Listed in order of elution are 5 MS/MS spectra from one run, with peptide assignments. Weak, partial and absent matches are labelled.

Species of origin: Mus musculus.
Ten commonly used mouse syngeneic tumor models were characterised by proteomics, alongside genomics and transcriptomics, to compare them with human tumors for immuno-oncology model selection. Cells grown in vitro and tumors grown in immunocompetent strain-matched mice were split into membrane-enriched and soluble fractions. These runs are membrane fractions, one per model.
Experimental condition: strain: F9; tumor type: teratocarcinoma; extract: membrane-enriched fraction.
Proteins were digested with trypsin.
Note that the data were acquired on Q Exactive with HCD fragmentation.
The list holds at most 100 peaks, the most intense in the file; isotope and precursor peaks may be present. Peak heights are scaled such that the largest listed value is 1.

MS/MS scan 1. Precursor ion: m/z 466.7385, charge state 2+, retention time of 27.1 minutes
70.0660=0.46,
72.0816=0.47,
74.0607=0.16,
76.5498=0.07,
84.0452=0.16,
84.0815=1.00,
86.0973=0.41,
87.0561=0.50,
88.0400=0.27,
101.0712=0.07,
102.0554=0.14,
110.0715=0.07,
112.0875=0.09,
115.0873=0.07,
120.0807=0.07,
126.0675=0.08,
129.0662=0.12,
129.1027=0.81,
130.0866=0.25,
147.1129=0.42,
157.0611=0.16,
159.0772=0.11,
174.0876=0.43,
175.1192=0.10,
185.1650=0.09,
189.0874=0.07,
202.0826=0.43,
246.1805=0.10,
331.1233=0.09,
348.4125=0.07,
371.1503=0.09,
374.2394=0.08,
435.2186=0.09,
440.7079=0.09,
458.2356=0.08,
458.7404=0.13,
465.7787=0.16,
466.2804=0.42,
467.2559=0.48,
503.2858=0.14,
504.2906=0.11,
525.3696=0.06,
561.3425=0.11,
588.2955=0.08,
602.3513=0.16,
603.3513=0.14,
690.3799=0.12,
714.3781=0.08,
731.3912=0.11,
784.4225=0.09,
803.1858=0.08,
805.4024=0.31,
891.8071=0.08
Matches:
1. NSEVEQVK (confidence 99%)
Mods: none
Error: +1.5 ppm
Bonds covered: 6 of 7
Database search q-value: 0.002
Ions assigned: y1 147.1129; y2 246.1805; y3 374.2394; y4 503.2858; y5 602.3513; y6 731.3912; b2 202.0826; b3 331.1233; y1-H2O 129.1027; y1-NH3 130.0866; y6-NH3 714.3781; a1 87.0561; a2 174.0876; immonium V 72.0816; immonium E-H2O 84.0452; immonium K-NH3 84.0815; immonium Q 101.0712; immonium E 102.0554

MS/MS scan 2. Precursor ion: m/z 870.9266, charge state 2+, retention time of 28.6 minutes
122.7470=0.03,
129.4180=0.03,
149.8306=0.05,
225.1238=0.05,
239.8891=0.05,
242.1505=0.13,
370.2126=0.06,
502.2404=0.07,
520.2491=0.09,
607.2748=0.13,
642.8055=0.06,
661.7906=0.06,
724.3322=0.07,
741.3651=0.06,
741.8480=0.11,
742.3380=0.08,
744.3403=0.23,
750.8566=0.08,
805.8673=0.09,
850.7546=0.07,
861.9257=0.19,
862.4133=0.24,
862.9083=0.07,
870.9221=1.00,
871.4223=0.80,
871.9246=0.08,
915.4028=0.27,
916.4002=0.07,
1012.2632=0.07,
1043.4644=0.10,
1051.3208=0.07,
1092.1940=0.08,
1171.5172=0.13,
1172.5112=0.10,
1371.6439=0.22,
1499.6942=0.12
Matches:
1. LQQSLQQGNHSSGSNR (confidence 99%)
Mods: none
Error: +5.0 ppm
Bonds covered: 9 of 15
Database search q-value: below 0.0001
Ions assigned: y5 520.2491; y6 607.2748; y7 744.3403; y9 915.4028; y10 1043.4644; y11 1171.5172; y12^2 642.8055; y13 1371.6439; y14 1499.6942; b2 242.1505; b3 370.2126; y5-H2O 502.2404; y14-NH3^2 741.8480; y15-NH3^2 805.8673; b2-NH3 225.1238; p-H2O^2 861.9257; p-NH3^2 862.4133; p^2 870.9221; p-NH3^2 isotope 862.9083; p^2 isotope 871.4223; p^2 2nd isotope 871.9246; y9 isotope 916.4002; y11 isotope 1172.5112

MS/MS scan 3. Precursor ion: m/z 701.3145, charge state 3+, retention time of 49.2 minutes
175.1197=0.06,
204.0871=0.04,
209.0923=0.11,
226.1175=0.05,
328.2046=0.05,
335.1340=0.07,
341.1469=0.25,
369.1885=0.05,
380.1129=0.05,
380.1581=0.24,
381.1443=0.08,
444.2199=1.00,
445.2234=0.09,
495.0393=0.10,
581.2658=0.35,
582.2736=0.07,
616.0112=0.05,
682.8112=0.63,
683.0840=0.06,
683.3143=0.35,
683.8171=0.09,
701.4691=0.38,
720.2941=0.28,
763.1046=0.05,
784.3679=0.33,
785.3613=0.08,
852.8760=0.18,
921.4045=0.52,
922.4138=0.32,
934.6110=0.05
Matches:
1. QPGDPGADPRDPDPGADPGDR (confidence 90%)
Mods: none
Error: +5.7 ppm
Bonds covered: 6 of 20
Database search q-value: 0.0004
Ions assigned: y1 175.1197; y4 444.2199; y8 784.3679; y13^2 682.8112; y17^2 852.8760; b2 226.1175; b2-NH3 209.0923; b4-H2O 380.1581; b4-NH3 381.1443; b8-H2O 720.2941; internal-DPGA 341.1469; internal-DPR 369.1885; internal-PRDPD 581.2658; y4 isotope 445.2234; internal-PRDPD isotope 582.2736; y13^2 isotope 683.3143; y13^2 2nd isotope 683.8171

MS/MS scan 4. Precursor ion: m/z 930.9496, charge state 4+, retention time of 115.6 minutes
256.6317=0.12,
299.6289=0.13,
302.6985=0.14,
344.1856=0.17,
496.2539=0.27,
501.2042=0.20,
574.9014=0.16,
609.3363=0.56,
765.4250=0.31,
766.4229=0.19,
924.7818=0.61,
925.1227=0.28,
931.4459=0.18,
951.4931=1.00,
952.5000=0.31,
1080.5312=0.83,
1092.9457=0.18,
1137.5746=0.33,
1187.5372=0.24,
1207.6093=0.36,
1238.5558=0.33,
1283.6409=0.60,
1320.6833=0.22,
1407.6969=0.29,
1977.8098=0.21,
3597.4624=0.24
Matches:
1. LETMQTAESESAMESHSLLNPNLQQGEGVLSSFR (confidence 60%)
Ions assigned: y4 496.2539; y5 609.3363; y7 765.4250; y9 951.4931; y11 1207.6093; y12 1320.6833; b3 344.1856; y7 isotope 766.4229; y9 isotope 952.5000

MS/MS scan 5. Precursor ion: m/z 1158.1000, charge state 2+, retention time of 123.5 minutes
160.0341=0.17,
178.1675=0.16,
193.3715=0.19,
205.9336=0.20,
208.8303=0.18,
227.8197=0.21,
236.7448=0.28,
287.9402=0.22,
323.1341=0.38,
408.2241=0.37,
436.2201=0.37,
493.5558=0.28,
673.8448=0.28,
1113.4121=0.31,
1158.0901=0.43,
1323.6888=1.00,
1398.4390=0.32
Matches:
1. [Gln->pyro-Glu]-QPNIISQLDPVNEHMLNTIR (confidence 60%)
Ions assigned: y11 1323.6888; b3 323.1341; b4 436.2201; a4 408.2241; p^2 1158.0901